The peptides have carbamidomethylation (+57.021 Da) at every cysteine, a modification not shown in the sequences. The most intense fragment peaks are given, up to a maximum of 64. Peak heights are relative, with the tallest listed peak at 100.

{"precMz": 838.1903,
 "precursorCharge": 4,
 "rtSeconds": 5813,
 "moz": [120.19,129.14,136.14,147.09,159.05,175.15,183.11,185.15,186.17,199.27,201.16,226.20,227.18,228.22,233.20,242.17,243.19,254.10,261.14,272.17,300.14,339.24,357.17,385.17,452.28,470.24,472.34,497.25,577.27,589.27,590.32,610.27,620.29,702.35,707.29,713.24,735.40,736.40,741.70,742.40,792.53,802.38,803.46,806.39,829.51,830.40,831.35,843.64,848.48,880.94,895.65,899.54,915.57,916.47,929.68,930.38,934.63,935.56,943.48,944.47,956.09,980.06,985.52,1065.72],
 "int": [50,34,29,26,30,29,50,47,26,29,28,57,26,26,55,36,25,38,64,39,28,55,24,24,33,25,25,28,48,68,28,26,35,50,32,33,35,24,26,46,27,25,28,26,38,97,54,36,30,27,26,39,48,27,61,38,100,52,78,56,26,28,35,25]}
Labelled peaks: 120.19 (imm F), 129.14 (y1-H2O), 147.09 (y1), 159.05 (imm W), 254.10 (b2-H2O), 272.17 (b2), 472.34 (b8++), 577.27 (y5), 589.27 (b5), 590.32 (b5 M+1), 702.35 (b6), 735.40 (y7), 741.70 (y20+++ or y13++), 792.53 (y14++), 802.38 (a7), 803.46 (y22+++), 830.40 (b7), 831.35 (b7 M+1), 848.48 (y8), 899.54 (y16++), 934.63 (b17++), 943.48 (b8), 944.47 (b8 M+1), 956.09 (y17++), 985.52 (y9)
Interpretation: DRSTELQLPSSPQLITTPTLWHLGTPFEGK
How sure: firm
Other possibilities: -
Calculated mass: 3348.7354 Da
Mass error: -1.0 ppm
Matched intensity: 44%
Bond coverage: 14 of 29
Neutral mass: 3348.732 Da
Order not fixed by the main ion series: D1-R2, S3-E5, P9-Q13, I15-T16, P18-W21, G24-T25, P26-G29

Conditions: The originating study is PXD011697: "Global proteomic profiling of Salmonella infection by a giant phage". The sample was taken from Salmonella phage SPN3US. The sample: material: cells; medium: M9CA medium with glucose. Protein digestion was performed with trypsin. MS used: Orbitrap Fusion Lumos. MS2 resolution: low (0.5 m/z tolerance).